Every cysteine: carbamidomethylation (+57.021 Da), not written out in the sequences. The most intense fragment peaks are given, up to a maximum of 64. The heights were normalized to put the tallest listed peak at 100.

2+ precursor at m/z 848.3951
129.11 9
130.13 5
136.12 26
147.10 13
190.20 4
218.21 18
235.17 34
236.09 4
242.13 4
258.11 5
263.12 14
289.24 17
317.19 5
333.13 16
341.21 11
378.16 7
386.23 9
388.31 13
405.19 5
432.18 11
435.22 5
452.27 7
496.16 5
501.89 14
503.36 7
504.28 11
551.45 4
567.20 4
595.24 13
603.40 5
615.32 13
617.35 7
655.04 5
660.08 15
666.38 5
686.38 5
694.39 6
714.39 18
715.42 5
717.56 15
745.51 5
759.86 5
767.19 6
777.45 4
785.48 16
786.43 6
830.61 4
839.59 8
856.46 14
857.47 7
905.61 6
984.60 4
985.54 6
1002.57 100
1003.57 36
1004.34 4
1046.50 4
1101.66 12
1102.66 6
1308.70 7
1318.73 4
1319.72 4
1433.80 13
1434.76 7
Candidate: YVDGCVPCKNDVAAK
Match confidence: 99%
Theoretical neutral mass: 1694.7756 Da | Share of listed intensity explained: 64% | Species: Toxoplasma gondii | Measured neutral mass: 1694.776 Da | Residues whose order the peaks leave open: Y1-V2
Ions assigned:
* 129.11 = y1-H2O
* 147.10 = y1
* 218.21 = y2
* 235.17 = a2
* 263.12 = b2
* 289.24 = y3
* 378.16 = b3
* 388.31 = y4
* 435.22 = b4
* 501.89 = y9++
* 503.36 = y5
* 551.45 = y10++
* 567.20 = a5
* 595.24 = b5
* 617.35 = y6
* 660.08 = y12++
* 666.38 = a6
* 694.39 = b6
* 717.56 = y13++
* 745.51 = y7
* 839.59 = p-H2O++
* 905.61 = y8
* 984.60 = y9-H2O
* 985.54 = y9-NH3
* 1002.57 = y9
* 1003.57 = y9 isotope
* 1101.66 = y10
* 1102.66 = y10 isotope
* 1308.70 = b11
* 1318.73 = y12
* 1319.72 = y12 isotope
* 1433.80 = y13
* 1434.76 = y13 isotope

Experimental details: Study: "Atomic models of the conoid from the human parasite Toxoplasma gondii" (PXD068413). Material from Toxoplasma gondii was analysed. Protease for the digest: trypsin. Recorded on Orbitrap Eclipse. Expect fragment mass errors of up to 0.5 m/z.